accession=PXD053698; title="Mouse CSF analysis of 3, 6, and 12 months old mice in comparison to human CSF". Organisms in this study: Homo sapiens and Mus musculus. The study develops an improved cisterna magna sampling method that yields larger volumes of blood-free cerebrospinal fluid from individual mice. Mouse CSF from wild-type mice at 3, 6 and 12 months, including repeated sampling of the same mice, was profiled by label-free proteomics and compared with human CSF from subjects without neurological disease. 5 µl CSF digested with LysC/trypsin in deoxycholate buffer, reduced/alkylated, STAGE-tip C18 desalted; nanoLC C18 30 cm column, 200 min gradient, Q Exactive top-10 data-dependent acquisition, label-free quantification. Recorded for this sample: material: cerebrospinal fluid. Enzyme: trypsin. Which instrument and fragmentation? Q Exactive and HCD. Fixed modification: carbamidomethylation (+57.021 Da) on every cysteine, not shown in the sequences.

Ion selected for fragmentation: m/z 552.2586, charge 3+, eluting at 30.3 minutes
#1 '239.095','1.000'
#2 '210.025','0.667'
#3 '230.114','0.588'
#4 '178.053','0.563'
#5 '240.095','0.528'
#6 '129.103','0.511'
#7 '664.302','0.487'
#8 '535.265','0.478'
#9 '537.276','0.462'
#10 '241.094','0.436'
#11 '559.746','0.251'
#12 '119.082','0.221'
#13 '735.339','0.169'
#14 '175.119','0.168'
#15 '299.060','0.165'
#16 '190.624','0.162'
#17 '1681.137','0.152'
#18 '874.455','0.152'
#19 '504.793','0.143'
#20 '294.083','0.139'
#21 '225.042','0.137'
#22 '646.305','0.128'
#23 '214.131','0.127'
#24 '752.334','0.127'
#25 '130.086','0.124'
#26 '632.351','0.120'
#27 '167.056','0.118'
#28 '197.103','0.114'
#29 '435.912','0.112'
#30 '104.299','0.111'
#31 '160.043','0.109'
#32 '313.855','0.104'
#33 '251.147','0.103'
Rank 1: GRPPEPGDNAETQMR
Match confidence: highly likely
Runners-up: none close
PTMs: none; Calculated mass: 1653.7529 Da; Explained intensity: 27%; Cleavages seen: 6 of 14; Neutral mass: 1653.754 Da; Residues whose order the peaks leave open: G1-R2, P3-E5, P6-N9, T12-M14
Ions assigned:
175.119 → y1+
535.265 → y4+
664.302 → y5+
735.339 → y6+
559.746 → y10++
214.131 → b2+
537.276 → b5+
646.305 → y5-H2O+
197.103 → b2-NH3+